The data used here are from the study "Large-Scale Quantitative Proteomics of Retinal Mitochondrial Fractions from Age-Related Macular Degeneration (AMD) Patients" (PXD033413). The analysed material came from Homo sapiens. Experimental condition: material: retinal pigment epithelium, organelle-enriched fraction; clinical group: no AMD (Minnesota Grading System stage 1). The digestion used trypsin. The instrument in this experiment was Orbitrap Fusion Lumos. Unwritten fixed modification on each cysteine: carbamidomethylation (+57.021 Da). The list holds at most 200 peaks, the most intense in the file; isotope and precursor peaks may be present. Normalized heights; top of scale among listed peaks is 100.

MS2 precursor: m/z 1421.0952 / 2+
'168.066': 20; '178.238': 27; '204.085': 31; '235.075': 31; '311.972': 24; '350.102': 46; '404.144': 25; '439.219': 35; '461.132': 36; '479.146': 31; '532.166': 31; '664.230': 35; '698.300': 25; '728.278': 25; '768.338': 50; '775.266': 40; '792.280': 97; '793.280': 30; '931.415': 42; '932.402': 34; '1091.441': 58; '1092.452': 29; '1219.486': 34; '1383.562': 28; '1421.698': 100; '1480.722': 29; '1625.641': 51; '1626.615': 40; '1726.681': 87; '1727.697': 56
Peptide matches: {"SM(+15.99)DEANQPLLTDQYQCYAEEYEK": "very high"}
PTMs: oxidation on M2 | Elemental formula: C120H177N29O47S2 | Calculated monoisotopic mass: 2840.1793 Da | Precursor mass error: -1.2 ppm | Explained intensity: 67% | Order not shown by the fragments: S1-M2, A5-N6, P8-L10, D12-Y14, A18-E20, Y21-K23
What each peak is:
235.075: b2+
350.102: b3+
439.219: y3+
461.132: b4-H2O+
479.146: b4+
532.166: b5-H2O+
664.230: b6+
768.338: y6+
775.266: b7-NH3+
792.280: b7+
793.280: b7+ iso1
931.415: y7+
1091.441: y8+
1092.452: y8+ iso1
1219.486: y9+
1625.641: y12+
1726.681: y13+
1727.697: y13+ iso1